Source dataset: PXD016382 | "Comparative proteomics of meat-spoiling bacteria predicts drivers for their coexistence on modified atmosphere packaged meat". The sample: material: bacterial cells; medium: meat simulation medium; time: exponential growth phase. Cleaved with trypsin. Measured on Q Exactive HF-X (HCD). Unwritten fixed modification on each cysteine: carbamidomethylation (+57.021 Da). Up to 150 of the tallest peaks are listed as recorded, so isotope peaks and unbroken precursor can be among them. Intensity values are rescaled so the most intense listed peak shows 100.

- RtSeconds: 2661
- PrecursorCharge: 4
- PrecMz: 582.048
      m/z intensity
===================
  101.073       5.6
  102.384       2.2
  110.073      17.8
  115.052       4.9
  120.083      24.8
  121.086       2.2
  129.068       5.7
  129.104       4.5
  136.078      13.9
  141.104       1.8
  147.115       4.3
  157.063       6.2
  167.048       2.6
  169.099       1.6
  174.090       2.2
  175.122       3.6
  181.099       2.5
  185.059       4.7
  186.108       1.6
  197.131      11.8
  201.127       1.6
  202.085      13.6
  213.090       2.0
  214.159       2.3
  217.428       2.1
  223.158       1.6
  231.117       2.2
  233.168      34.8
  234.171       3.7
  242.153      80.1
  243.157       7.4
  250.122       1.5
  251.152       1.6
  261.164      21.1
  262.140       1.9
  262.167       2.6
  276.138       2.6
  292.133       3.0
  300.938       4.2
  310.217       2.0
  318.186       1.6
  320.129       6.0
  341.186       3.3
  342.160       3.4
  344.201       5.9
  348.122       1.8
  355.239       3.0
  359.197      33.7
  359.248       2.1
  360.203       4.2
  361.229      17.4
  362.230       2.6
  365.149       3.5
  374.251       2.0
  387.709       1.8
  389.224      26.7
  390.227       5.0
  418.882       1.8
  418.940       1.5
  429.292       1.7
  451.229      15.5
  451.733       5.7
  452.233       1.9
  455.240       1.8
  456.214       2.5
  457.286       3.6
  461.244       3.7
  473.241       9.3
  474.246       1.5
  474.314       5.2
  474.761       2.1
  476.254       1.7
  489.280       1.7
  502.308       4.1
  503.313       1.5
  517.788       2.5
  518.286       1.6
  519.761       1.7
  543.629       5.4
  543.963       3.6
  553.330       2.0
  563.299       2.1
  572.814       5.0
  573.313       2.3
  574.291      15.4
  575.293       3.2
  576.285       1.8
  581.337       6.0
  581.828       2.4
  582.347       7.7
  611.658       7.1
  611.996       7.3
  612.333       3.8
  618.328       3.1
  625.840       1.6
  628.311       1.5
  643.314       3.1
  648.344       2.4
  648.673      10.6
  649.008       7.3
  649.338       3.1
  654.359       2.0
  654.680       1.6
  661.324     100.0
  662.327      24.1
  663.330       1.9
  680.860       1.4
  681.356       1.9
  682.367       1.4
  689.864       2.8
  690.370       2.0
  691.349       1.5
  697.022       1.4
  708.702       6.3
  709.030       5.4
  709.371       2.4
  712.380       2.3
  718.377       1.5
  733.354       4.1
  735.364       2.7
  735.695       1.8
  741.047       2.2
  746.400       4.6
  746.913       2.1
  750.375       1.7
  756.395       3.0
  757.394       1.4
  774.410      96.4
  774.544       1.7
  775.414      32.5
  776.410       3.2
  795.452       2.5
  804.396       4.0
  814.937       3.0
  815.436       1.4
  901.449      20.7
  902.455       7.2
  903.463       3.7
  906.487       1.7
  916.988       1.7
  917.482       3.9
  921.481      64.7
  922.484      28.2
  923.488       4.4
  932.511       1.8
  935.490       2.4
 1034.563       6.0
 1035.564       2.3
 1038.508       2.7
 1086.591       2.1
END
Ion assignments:
101.073,imm. Q
110.073,imm. H
120.083,imm. F
121.086,imm. F isotope
136.078,imm. Y
174.090,a2
175.122,y1
185.059,b2-NH3
202.085,b2
348.122,b3-NH3
365.149,b3
451.229,y8++
451.733,y8++ isotope
452.233,y8++ 2nd isotope
489.280,y4
519.761,y9++
543.629,y14+++
543.963,y14+++ isotope
611.658,y16+++
611.996,y16+++ isotope
612.333,y16+++ 2nd isotope
618.328,y5
625.840,y11++
680.860,y12-H2O++
681.356,y12-NH3++
689.864,y12++
690.370,y12++ isotope
708.702,y18+++
709.030,y18+++ isotope
709.371,y18+++ 2nd isotope
733.354,y6
746.400,y13++
804.396,y7
814.937,y14++
815.436,y14++ isotope
901.449,y8
902.455,y8 isotope
903.463,y8 2nd isotope
916.988,y16++
1038.508,y9
First choice: SNYQGFHIQVLHPADENTVR, 99%
Elemental formula: C102H153N31O32
Monoisotopic mass: 2324.1298 Da
Cleavages seen: 14 of 19
Protein match: N-acetyltransferase (BTBSAS_280016, A0A1D2K1M5)
Location: 2-21
Species: Brochothrix thermosphacta
Precursor neutral mass: 2324.163 Da
Likely co-fragmented peptide: GALFISTNPDK [z=2] - b2 129.068, y1 147.115, b3 242.153, y2 262.140, y3 359.197, b4 389.224, y4 473.241, b5 502.308, y5 574.291, y6 661.324, y7 774.410, y8 921.481, y9 1034.563